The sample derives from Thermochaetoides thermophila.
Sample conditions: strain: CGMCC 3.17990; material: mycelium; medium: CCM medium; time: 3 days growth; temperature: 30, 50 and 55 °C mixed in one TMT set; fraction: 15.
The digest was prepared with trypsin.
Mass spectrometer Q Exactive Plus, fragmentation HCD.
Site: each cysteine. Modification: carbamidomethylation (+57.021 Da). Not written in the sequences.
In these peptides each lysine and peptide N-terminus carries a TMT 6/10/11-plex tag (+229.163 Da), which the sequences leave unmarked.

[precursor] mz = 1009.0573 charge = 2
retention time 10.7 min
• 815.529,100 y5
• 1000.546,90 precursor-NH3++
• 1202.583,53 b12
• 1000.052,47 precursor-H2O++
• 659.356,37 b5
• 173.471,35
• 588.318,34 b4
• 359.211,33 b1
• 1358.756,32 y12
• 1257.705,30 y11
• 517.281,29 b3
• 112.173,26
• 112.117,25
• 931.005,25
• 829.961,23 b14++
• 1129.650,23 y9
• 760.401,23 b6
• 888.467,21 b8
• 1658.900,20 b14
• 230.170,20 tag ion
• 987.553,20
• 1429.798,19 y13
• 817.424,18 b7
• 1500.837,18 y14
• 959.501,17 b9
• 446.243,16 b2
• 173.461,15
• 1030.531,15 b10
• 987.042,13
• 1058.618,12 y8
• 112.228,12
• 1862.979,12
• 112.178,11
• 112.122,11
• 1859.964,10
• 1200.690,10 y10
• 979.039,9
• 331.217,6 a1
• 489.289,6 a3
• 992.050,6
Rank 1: ESAAATGAAAGDVKPSR
Confidence: firm, 99%
Modifications: only the fixed ones
Theoretical neutral mass: 2016.1006 Da
Error: -0.3 ppm
Matched intensity: 77%
Organism: Chaetomium thermophilum
Observed mass: 2016.100 Da
Order taken from the database: G11-D12, V13-K14, P15-R17